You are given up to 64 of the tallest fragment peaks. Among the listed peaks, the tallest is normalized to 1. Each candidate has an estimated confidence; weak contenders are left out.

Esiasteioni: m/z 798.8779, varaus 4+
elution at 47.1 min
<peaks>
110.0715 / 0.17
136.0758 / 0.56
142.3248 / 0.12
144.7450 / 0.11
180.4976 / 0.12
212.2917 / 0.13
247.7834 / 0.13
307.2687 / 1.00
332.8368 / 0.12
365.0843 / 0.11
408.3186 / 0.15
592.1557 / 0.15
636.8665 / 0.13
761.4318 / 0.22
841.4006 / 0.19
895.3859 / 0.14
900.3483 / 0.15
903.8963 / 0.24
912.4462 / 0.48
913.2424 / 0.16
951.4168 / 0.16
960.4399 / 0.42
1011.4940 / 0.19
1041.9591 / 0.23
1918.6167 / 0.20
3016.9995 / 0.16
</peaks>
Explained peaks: y7 (841.4006), y8 (912.4462), y9 (1011.4940), b15++ (903.8963), b16++ (960.4399), b17++ (1041.9591), b15-NH3++ (895.3859), b16-H2O++ (951.4168), imm. H (110.0715), imm. Y (136.0758)
Best candidate: QFYVREEGLHGNC[Carbamidomethyl]DTLYVVAEEEGHLK (60%)

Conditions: Source species: Ixodes ricinus. Conditions of this sample: material: whole tick protein extract (pooled ticks). The protein sample was treated with trypsin for digestion. The spectra come from Q Exactive HF, and fragmentation was by HCD.